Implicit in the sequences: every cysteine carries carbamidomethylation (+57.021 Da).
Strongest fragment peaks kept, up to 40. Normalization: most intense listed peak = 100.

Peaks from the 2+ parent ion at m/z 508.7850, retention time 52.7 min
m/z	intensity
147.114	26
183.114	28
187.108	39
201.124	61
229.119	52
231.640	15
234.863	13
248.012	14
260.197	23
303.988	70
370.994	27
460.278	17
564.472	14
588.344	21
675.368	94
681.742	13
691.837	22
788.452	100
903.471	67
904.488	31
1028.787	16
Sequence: LDLSQAELK
Probability: 99%
Monoisotopic mass: 1015.5550 Da; Mass error: +0.5 ppm; Bond coverage: 7 of 8; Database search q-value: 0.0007; Precursor neutral mass: 1015.555 Da
Identified fragments: 788.45: y7 | 675.37: y6 | 903.47: y8 | 201.12: a2 | 229.12: b2 | 147.11: y1 | 260.20: y2 | 588.34: y5 | 460.28: y4

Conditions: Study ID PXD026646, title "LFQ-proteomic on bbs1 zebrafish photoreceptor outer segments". Sampled organism(s): Danio rerio. Sample details: material: photoreceptor outer segments (retina); genotype: wild type sibling; time: adult, 5 months; extract: sucrose gradient enriched outer segments. Peptides were generated by digestion with trypsin. The mass spectrometer used was Q Exactive HF, with HCD as the fragmentation method.